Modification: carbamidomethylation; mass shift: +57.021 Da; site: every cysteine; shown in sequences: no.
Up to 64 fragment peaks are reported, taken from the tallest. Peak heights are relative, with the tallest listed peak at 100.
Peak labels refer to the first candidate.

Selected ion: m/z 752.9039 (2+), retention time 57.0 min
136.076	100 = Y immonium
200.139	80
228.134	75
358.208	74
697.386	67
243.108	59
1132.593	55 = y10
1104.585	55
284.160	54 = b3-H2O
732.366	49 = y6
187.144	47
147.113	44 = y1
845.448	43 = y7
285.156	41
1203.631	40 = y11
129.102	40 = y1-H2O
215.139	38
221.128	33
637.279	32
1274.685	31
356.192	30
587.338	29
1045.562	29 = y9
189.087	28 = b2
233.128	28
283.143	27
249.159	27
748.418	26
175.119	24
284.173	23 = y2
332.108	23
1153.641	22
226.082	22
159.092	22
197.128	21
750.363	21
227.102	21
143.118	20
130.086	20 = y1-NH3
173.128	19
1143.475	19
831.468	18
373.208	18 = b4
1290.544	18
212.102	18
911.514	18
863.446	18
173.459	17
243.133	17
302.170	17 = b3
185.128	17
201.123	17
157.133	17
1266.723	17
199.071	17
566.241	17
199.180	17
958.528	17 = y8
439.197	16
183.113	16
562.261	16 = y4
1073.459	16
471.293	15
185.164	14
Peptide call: STIASSIIGLYDHK - secure, 99%
PTMs: none | Molecular formula: C67H109N17O22 | Monoisotopic mass: 1503.7933 Da | Mass error: -0.0 ppm | Share of listed intensity explained: 30% | Bonds covered: 10 of 13 | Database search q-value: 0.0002

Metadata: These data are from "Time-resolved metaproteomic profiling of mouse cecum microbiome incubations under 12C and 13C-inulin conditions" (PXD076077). Digest: trypsin. Fragmentation was carried out by HCD, with Orbitrap Fusion as the instrument.